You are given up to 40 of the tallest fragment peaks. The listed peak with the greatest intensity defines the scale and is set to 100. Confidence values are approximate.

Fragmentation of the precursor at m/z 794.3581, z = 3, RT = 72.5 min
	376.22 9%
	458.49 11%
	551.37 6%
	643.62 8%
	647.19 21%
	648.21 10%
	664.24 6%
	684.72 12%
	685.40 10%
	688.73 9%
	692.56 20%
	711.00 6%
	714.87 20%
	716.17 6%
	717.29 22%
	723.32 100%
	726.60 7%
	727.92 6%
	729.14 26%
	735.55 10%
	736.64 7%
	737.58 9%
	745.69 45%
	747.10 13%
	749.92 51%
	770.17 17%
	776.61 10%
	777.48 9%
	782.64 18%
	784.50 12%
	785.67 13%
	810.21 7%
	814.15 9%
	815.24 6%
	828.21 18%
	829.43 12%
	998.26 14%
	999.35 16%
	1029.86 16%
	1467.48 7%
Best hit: [TMT6plex]-DPDSALGIS[Phospho]DGETS[Phospho]PSSK[TMT6plex], probability 0.75; or [TMT6plex]-DPDS[Phospho]ALGISDGETS[Phospho]PSSK[TMT6plex], probability 0.05; or other, probability 0.20
Too few site-determining ions to place the modification firmly.
Peaks accounted for (first sequence): 376.22 -> y1, 551.37 -> y8^2, 647.19 -> y4, 648.21 -> y4 M+1, 684.72 -> b12-98^2, 692.56 -> y10^2, 716.17 -> y5-98, 727.92 -> y12-98^2, 735.55 -> b13-98^2, 784.50 -> b13^2, 810.21 -> b6-18, 814.15 -> y5, 828.21 -> b6, 998.26 -> b8

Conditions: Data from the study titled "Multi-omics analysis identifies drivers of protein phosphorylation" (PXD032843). Origin (species): Mus musculus. Conditions of this sample: strain: Collaborative Cross strains (mixed in multiplex); material: liver; treatment: fasted 6 hours; extract: Fe-NTA phosphopeptide enrichment; multiplexed samples: male and female mice of 58 Collaborative Cross strains plus pooled reference. Digest: trypsin. Tandem mass spectra were obtained by CID. Fragments were measured at unit resolution, so match them within 0.5 m/z.